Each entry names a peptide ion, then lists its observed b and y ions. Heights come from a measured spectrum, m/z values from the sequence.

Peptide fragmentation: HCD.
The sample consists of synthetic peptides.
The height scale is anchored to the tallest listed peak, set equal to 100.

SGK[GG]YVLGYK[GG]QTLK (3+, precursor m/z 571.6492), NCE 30
145.061	5	b2
147.113	27	y1
260.197	10	y2
361.245	14	y3
366.224	7	y5²⁺
381.711	3	b6²⁺
387.199	24	b3
447.756	29	y6²⁺
476.267	31	y7²⁺
489.303	21	y4
532.809	23	y8²⁺
550.262	22	b4
582.343	6	y9²⁺
649.330	52	b5
663.874	9	y10²⁺
731.441	42	y5
762.414	16	b6
784.943	9	y11²⁺
813.454	3	y12²⁺
819.436	15	b7
894.504	31	y6
951.526	100	y7
982.499	6	b8
1064.610	29	y8

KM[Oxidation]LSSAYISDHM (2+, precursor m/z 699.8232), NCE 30
150.058	5	y1
276.138	32	b2
287.117	100	y2
389.222	11	b3
402.144	30	y3
476.254	9	b4
489.176	77	y4
602.260	36	y5
625.298	32	b11²⁺
765.324	27	y6
797.386	23	b7
836.361	21	y7
910.470	14	b8
923.393	43	y8
997.502	9	b9
1010.425	64	y9
1112.529	41	b10
1123.509	89	y10
1270.544	29	y11

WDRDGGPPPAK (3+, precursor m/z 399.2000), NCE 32
147.113	49	y1
206.631	4	y4²⁺
218.150	18	y2
255.158	13	y5²⁺
315.203	63	y3
344.146	4	b6²⁺
392.672	5	b7²⁺
412.255	100	y4
441.199	4	b8²⁺
447.743	11	y9²⁺
458.215	2	b3
505.257	52	y10²⁺
509.308	12	y5
566.330	2	y6
573.242	3	b4
623.351	5	y7
630.263	3	b5
687.284	58	b6
738.378	3	y8
784.337	2	b7

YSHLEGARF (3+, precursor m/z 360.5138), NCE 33
166.086	6	y1
322.187	8	y2
388.162	10	b3
393.224	7	y3
415.219	31	y7²⁺
450.246	64	y4
458.735	13	y8²⁺
579.289	64	y5
692.373	100	y6

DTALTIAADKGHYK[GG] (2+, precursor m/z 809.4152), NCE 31
217.082	11	b2
261.156	20	y1
288.119	47	b3
401.203	21	b4
424.219	27	y2
502.251	34	b5
558.793	9	y9²⁺
561.278	12	y3
597.809	4	b12²⁺
609.317	19	y10²⁺
615.335	4	b6
618.299	22	y4
665.859	15	y11²⁺
686.372	5	b7
701.378	17	y12²⁺
746.394	27	y5
757.409	3	b8
861.421	22	y6
932.458	50	y7
1003.496	100	y8
1116.580	48	y9
1194.611	10	b12
1217.627	67	y10
1330.711	8	y11
1357.675	3	b13

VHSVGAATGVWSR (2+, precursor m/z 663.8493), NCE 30
175.119	10	y1
237.135	95	b2
324.167	29	b3
423.235	4	b4
448.230	5	y3
480.257	3	b5
533.277	2	b11²⁺
604.320	7	y5
614.315	41	y12²⁺
622.331	2	b7
705.368	8	y6
776.405	11	y7
847.442	9	y8
904.464	48	y9
1003.532	29	y10
1090.564	100	y11

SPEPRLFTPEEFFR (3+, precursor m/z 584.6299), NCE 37
175.119	23	y1
185.092	24	b2
284.148	2	b5²⁺
314.135	7	b3
322.187	7	y2
340.690	2	b6²⁺
412.701	25	y6²⁺
414.224	2	b7²⁺
469.256	25	y3
567.289	6	b5
598.298	42	y4
671.351	3	y10²⁺
680.373	7	b6
719.878	100	y11²⁺
727.341	37	y5
784.399	12	y12²⁺
824.394	64	y6
827.441	11	b7
832.925	6	y13²⁺
925.441	5	y7
928.489	8	b8
1072.510	4	y8
1185.594	5	y9

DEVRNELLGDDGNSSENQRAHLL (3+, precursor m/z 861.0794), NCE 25
245.077	15	b2
245.186	30	y2
382.245	30	y3
426.246	19	y7²⁺
490.767	15	y8²⁺
534.283	15	y9²⁺
577.799	26	y10²⁺
609.383	19	y5
634.821	11	y11²⁺
663.331	100	y12²⁺
720.845	63	y13²⁺
737.442	11	y6
743.332	44	b6
757.840	37	b14²⁺
778.358	11	y14²⁺
806.869	41	y15²⁺
851.485	33	y7
856.416	63	b7
863.411	19	y16²⁺
919.953	15	y17²⁺
969.500	70	b8
980.527	22	y8
1026.521	19	b9
1064.978	26	b19²⁺
1067.559	26	y9
1100.497	85	b20²⁺
1141.548	41	b10
1154.591	15	y10
1169.026	96	b21²⁺
1256.575	26	b11

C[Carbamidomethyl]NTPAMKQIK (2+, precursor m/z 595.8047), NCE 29
147.113	41	y1
260.197	5	y2
275.081	61	b2
376.129	42	b3
388.255	6	y3
408.244	6	y7²⁺
458.768	6	y8²⁺
516.350	15	y4
647.391	9	y5
718.428	8	y6
815.481	100	y7
916.528	33	y8
931.412	6	b8
1044.496	6	b9

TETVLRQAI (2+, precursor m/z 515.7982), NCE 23
132.102	9	y1
203.139	9	y2
231.098	80	b2
331.198	5	y3
332.145	19	b3
400.753	10	y7²⁺
414.732	14	b7²⁺
431.214	8	b4
450.251	32	b8²⁺
465.274	2	y8²⁺
487.299	22	y4
544.298	3	b5
600.383	45	y5
699.451	25	y6
700.399	8	b6
800.499	100	y7
828.457	10	b7
899.495	12	b8
929.541	2	y8

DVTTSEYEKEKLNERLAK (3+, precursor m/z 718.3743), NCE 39
147.113	18	y1
215.103	100	b2
218.150	12	y2
316.150	18	b3
331.234	12	y3
486.303	6	y8²⁺
487.335	29	y4
550.825	18	y9²⁺
614.872	29	y10²⁺
616.378	18	y5
679.394	12	y11²⁺
730.421	65	y6
760.925	35	y12²⁺
825.446	18	y13²⁺
843.505	100	y7
868.963	35	y14²⁺
919.486	24	y15²⁺
970.010	24	y16²⁺
971.600	82	y8
1100.642	100	y9
1228.737	47	y10
1357.780	29	y11
1520.843	12	y12

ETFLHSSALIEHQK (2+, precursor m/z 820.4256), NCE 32
147.113	7	y1
231.098	18	b2
275.171	28	y2
378.166	36	b3
412.230	57	y3
463.259	7	y8²⁺
491.250	7	b4
493.751	2	b9²⁺
506.775	1	y9²⁺
541.273	34	y4
575.304	66	y10²⁺
614.814	1	b11²⁺
628.309	32	b5
631.846	14	y11²⁺
654.357	22	y5
683.344	12	b12²⁺
705.380	17	y12²⁺
715.341	16	b6
747.373	21	b13²⁺
755.904	10	y13²⁺
767.441	14	y6
838.478	16	y7
873.410	19	b8
925.510	38	y8
986.494	28	b9
1012.542	100	y9
1099.578	16	b10
1149.601	69	y10
1228.621	25	b11
1262.685	12	y11
1365.680	7	b12
1409.754	4	y12

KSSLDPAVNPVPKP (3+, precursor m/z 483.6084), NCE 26
116.071	13	y1
171.113	2	y3²⁺
244.166	2	y2
269.173	27	y5²⁺
314.669	15	b6²⁺
326.195	14	y6²⁺
341.218	44	y3
350.187	7	b7²⁺
375.729	2	y7²⁺
399.721	3	b8²⁺
416.250	1	b4
440.287	7	y4
456.743	5	b9²⁺
459.774	4	y9²⁺
505.269	2	b10²⁺
531.277	26	b5
537.340	62	y5
628.330	8	b6
651.382	31	y6
699.367	100	b7
750.451	8	y7
798.436	35	b8
912.479	13	b9
1108.600	1	b11